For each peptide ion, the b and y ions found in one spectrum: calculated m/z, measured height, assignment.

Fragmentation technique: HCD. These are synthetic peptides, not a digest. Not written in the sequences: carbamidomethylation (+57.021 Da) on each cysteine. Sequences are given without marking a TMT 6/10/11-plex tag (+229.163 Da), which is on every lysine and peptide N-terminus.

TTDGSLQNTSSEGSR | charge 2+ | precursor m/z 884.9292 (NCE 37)
175.119 24 y1
262.151 3 y2
319.172 40 y3
331.218 27 b1
432.266 12 b2
448.215 5 y4
535.247 7 y5
547.292 100 b3
604.314 9 b4
622.279 9 y6
691.346 27 b5
723.327 10 y7
804.430 24 b6
837.370 14 y8
932.489 26 b7
965.428 12 y9
1046.532 16 b8
1078.512 8 y10
1147.579 7 b9
1165.544 8 y11
1222.566 98 y12
1234.611 5 b10
1321.643 3 b11
1337.593 14 y13
1438.641 23 y14
1450.686 8 b12
1507.707 1 b13

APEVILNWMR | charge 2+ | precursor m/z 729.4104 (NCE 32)
175.119 16 y1
301.207 79 b1
306.159 2 y2
492.239 2 y3
527.303 9 b3
579.310 5 y9 2+
606.282 4 y4
626.371 12 b4
719.366 6 y5
739.455 16 b5
832.450 7 y6
852.539 10 b6
931.518 10 y7
966.582 20 b7
1060.561 3 y8
1152.661 6 b8
1157.614 100 y9
1283.702 7 b9

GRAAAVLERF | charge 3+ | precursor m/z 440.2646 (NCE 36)
166.086 19 y1
222.150 50 b2 2+
226.119 4 y3 2+
257.669 8 b3 2+
287.192 12 b1
293.187 8 b4 2+
322.187 35 y2
328.706 35 b5 2+
378.240 85 b6 2+
434.782 73 b7 2+
451.230 27 y3
499.303 92 b8 2+
564.314 100 y4
656.404 19 b5
663.382 58 y5
734.420 42 y6
755.473 38 b6
805.457 23 y7
868.557 8 b7
876.494 23 y8

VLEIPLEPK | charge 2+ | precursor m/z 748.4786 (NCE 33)
329.239 52 b1
376.276 8 y1
406.758 2 y5 2+
442.323 42 b2
463.300 1 y6 2+
473.328 97 y2
527.821 1 y7 2+
571.365 76 b3
584.363 6 y8 2+
602.371 11 y3
684.449 89 b4
715.455 4 y4
781.502 3 b5
812.508 100 y5
894.586 7 b6
925.592 15 y6
1023.629 24 b7
1054.635 26 y7
1167.719 17 y8

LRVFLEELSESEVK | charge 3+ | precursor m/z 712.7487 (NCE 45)
250.181 13 b2 2+
299.716 2 b3 2+
343.254 15 b1
373.250 13 b4 2+
376.276 100 y1
429.792 10 b5 2+
475.344 51 y2
494.313 49 b6 2+
499.355 9 b2
558.834 53 b7 2+
598.424 4 b3
604.387 15 y3
615.376 13 b8 2+
658.892 10 b9 2+
691.419 36 y4
723.414 5 b10 2+
745.492 6 b4
820.461 11 y5
858.576 8 b5
907.493 15 y6
987.619 23 b6
1020.577 4 y7
1116.661 29 b7

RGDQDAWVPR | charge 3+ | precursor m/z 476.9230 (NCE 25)
175.119 10 y1
272.172 11 y2
279.163 3 y4 2+
279.664 100 b3 2+
343.693 6 b4 2+
371.240 10 y3
401.206 71 b5 2+
436.725 11 b6 2+
529.764 20 b7 2+
557.319 17 y4
558.320 9 b3
579.299 23 b8 2+
627.825 3 b9 2+
628.357 36 y5
743.383 6 y6
801.405 1 b5
871.442 31 y7
872.442 21 b6
1058.522 3 b7

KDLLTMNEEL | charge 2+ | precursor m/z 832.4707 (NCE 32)
132.102 7 y1
261.145 3 y2
515.339 53 b5 2+
580.859 34 b6 2+
587.428 9 b1
637.881 75 b7 2+
702.402 100 b8 2+
766.923 98 b9 2+
815.539 11 b3
928.623 17 b4
1029.671 12 b5
1160.711 7 b6
1274.754 6 b7